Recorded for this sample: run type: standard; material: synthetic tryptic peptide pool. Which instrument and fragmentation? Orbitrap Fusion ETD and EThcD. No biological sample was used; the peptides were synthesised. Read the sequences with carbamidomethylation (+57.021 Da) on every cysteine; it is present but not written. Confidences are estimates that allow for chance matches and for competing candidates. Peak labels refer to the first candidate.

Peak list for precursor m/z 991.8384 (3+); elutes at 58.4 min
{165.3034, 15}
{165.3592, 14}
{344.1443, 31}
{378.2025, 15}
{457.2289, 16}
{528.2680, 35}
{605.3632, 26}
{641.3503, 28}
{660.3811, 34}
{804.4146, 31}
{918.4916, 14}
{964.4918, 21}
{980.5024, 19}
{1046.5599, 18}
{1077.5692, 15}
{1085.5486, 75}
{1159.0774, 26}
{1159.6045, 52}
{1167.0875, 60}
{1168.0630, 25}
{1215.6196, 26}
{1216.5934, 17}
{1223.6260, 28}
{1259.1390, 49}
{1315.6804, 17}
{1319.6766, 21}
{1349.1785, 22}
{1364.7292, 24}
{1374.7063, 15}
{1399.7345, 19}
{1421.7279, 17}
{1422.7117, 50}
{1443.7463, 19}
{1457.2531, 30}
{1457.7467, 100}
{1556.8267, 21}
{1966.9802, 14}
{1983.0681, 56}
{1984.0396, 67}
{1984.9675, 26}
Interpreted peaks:
344.1443: b3
378.2025: y3-NH3
457.2289: b4
528.2680: b5
605.3632: y5
641.3503: b6
804.4146: b7
918.4916: c8
964.4918: z8
980.5024: y8
1046.5599: c9
1077.5692: z9
1085.5486: y18++
1159.0774: z19++
1167.0875: y19++
1215.6196: z20++
1223.6260: y20++
1259.1390: y21++
1315.6804: y22++
1319.6766: y11
1349.1785: c23++
1421.7279: z24++
1422.7117: c24++
1443.7463: c12
1556.8267: c13
ID: DDIIALYPQLM[Oxidation]HLDPEIYPDPLTFK
Estimated confidence: 99%
PTMs: oxidation on M11; Molecular formula: C139H209N29O41S; Mass error: +1.8 ppm; Explained intensity: 58%; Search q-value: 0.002; Neutral mass: 2972.493 Da